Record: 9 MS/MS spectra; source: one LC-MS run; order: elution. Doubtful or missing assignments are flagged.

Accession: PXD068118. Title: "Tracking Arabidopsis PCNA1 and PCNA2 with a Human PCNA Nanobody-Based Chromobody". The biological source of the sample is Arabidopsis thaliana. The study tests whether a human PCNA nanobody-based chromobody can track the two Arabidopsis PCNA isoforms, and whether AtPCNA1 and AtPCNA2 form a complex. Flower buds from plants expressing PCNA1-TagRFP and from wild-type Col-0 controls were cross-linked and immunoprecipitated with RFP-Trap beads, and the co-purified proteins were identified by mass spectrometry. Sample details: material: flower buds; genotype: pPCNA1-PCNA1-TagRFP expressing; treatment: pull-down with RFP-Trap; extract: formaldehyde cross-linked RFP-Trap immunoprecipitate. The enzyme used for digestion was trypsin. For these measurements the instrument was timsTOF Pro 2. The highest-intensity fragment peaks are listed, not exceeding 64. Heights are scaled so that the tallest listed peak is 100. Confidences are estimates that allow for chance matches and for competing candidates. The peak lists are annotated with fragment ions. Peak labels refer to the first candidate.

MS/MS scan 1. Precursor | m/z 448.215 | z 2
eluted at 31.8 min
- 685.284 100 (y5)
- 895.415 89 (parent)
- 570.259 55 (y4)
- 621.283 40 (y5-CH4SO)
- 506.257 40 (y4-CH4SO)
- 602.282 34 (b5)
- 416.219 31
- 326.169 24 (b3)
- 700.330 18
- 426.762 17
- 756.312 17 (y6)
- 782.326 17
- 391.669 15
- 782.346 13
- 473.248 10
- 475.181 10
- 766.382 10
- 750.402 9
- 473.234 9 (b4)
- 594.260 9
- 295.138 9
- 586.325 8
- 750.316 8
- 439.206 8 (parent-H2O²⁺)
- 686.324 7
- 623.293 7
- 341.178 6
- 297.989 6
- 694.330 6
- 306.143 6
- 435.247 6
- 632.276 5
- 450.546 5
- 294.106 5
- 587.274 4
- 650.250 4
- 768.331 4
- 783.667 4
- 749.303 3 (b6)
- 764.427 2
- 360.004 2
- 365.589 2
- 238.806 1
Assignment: [+26.0157]-IADFEM[+15.9949]K 90%

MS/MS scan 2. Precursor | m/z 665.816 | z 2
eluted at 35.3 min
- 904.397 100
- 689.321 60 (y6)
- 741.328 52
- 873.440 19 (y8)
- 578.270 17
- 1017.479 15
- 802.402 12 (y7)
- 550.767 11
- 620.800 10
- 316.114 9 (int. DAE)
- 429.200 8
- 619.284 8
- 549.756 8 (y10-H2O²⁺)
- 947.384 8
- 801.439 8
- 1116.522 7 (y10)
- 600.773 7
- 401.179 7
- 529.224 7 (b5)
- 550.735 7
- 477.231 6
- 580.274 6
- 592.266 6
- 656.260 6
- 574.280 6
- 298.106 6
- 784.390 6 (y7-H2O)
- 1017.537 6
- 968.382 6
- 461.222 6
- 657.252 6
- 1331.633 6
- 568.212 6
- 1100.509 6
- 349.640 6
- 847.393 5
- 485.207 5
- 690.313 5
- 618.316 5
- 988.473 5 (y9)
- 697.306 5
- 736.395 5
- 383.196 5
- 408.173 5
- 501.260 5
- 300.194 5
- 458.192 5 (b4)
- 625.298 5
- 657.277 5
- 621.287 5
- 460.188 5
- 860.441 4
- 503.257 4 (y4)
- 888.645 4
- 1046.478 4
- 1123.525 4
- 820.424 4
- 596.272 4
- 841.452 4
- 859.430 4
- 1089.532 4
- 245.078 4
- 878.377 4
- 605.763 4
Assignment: N[+0.9840]VQDAIADAEQR 95%
Protein match: Keratin, type II cytoskeletal 2 epidermal (KRT2, P35908)
Residues: 419-430

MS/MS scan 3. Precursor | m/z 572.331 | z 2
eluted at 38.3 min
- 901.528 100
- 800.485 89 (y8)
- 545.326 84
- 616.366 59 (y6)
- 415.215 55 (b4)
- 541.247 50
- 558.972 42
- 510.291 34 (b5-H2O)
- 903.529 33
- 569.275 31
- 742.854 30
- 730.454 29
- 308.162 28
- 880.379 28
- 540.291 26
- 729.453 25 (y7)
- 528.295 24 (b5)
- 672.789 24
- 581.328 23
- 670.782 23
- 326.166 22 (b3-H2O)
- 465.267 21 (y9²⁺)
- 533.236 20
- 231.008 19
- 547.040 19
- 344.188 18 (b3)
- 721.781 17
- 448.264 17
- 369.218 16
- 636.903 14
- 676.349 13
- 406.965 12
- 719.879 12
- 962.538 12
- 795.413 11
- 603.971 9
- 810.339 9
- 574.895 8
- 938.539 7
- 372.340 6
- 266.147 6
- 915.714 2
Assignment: TLQ[+0.9840]ALGVLEAK 40%

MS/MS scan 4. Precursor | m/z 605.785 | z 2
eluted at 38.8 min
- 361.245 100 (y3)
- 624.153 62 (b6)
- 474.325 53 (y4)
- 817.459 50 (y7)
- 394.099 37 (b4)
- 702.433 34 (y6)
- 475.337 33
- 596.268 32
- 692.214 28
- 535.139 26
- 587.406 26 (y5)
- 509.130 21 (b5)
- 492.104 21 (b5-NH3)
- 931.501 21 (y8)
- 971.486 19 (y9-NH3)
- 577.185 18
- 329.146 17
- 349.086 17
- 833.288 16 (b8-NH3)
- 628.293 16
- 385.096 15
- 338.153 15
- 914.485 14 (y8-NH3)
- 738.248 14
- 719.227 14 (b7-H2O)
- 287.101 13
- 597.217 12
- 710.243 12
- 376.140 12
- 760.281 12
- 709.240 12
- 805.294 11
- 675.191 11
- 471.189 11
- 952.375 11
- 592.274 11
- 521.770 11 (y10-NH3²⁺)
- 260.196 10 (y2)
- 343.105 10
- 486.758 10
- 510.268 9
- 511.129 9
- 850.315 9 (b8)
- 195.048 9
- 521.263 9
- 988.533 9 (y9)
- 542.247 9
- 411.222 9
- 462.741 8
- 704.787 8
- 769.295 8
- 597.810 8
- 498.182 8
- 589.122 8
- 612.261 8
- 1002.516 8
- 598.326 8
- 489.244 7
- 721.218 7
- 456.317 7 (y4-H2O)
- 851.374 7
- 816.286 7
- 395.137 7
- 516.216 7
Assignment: C[+47.9847]AGNDDIITIK 85%

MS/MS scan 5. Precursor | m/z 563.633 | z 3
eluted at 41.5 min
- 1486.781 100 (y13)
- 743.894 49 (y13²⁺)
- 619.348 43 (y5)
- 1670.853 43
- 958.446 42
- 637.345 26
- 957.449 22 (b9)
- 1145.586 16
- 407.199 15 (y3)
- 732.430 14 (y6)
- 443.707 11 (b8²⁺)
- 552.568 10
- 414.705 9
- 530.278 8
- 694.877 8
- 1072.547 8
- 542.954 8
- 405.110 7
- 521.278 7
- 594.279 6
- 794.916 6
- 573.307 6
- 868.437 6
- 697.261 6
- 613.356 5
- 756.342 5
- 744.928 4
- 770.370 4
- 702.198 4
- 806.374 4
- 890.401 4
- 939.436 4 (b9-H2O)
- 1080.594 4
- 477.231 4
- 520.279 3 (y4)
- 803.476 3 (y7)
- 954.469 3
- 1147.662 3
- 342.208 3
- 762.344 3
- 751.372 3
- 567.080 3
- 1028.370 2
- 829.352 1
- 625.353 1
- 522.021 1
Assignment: TTVDKPEDAIVIEMK 90%
Protein match: Proliferating cellular nuclear antigen 1 (PCNA, Q9M7Q7)
Residues: 186-200

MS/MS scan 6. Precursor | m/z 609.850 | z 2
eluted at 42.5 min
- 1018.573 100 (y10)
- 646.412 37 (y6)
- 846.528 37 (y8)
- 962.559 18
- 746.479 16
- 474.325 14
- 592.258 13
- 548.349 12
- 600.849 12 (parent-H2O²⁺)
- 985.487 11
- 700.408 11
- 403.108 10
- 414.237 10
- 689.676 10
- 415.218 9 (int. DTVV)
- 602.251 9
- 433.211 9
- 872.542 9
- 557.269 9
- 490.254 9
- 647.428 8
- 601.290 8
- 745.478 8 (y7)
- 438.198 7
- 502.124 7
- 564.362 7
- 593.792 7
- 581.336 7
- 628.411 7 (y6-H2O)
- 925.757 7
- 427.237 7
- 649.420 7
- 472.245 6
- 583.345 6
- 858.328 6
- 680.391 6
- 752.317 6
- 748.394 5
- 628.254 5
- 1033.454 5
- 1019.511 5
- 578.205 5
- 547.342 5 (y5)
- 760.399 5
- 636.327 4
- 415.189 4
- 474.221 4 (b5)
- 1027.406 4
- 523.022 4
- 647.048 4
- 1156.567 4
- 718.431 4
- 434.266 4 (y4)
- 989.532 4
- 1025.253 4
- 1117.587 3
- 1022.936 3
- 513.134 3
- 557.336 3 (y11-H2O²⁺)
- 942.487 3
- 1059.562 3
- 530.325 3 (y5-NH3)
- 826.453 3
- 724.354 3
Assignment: SIGDTVVISVTK 99%

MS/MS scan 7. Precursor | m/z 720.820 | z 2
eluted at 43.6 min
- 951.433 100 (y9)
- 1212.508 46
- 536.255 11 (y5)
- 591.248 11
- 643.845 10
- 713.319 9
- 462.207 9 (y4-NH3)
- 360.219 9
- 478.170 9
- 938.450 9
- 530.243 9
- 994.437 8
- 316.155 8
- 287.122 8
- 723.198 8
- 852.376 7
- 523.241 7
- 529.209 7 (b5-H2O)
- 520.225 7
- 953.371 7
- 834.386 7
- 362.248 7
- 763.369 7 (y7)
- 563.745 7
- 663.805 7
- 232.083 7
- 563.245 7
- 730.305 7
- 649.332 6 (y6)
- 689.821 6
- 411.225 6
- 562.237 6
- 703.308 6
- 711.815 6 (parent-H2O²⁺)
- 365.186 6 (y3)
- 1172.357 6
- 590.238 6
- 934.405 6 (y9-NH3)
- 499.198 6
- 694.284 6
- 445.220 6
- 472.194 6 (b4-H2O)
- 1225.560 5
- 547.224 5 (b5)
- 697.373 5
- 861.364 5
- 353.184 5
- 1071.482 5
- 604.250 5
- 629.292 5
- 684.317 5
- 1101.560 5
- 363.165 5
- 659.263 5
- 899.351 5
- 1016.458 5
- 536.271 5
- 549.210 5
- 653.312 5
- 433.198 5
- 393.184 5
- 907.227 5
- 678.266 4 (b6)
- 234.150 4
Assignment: [+27.9949]-NLSM[+15.9949]GMNLGNMSK 90%

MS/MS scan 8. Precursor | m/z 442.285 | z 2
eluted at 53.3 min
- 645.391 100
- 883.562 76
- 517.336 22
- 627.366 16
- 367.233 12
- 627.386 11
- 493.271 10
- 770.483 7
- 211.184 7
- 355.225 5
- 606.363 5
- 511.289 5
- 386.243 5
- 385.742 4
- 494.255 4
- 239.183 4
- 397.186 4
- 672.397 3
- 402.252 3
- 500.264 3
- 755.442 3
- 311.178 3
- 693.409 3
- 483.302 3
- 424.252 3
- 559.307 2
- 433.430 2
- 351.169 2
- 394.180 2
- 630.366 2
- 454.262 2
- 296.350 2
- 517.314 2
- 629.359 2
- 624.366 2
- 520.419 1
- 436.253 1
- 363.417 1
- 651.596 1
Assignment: none found

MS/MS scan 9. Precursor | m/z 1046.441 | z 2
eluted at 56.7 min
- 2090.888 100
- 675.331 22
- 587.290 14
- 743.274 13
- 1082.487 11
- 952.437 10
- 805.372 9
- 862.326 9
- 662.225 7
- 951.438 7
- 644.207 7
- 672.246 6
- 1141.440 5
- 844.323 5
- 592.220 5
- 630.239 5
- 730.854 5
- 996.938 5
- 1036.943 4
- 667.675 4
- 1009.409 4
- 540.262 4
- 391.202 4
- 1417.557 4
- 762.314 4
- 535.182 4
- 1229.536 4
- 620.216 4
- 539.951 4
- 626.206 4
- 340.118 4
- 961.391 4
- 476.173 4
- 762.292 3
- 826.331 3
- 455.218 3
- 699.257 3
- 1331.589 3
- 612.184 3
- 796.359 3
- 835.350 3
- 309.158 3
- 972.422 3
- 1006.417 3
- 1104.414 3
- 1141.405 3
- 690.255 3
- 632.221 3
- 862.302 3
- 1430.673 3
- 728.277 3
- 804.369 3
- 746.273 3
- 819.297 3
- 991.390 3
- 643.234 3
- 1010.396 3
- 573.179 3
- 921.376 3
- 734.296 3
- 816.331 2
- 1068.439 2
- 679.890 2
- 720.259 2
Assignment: none found